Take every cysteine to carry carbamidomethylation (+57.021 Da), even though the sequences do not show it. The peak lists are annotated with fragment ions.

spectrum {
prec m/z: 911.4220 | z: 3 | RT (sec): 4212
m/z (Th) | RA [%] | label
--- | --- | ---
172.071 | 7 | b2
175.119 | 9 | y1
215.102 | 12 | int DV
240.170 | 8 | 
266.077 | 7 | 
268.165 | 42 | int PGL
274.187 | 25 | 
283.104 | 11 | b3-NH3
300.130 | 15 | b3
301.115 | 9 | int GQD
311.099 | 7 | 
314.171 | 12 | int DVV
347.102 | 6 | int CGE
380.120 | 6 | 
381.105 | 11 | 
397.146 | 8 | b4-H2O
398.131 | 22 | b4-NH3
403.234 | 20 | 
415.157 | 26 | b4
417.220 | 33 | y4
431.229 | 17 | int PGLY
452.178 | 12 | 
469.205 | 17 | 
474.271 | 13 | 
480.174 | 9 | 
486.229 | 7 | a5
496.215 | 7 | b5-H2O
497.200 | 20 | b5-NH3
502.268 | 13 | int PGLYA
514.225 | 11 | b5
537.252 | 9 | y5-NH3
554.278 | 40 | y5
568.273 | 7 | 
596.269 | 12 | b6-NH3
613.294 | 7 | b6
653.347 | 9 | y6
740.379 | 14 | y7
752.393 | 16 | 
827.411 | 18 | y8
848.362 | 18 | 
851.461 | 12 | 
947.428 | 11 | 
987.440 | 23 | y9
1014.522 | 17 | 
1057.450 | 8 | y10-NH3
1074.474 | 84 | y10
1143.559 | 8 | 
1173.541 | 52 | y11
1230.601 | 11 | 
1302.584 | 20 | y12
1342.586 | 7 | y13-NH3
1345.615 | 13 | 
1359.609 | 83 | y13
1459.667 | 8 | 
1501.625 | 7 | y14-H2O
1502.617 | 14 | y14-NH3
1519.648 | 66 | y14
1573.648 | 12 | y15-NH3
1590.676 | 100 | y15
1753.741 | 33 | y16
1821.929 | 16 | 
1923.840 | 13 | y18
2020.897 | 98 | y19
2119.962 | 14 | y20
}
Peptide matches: {"NGQDVVVPGLYACGEVSCSSVHGANR": "high, 99%"}
Cleavages seen: 21 of 25
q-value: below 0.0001
Measured neutral mass: 2731.244 Da
Stretches of unproven order: N1-G2, G9-L10, G23-N25

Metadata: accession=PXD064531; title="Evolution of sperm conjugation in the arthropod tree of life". Sample details: organism: Cuerna striata; material: spermatostyles (pooled from several males); extract: SDS-PAGE gel slice, in-gel tryptic digest; fraction: gel slice 3. Enzyme used for proteolysis: trypsin. MS used: Orbitrap Fusion Lumos.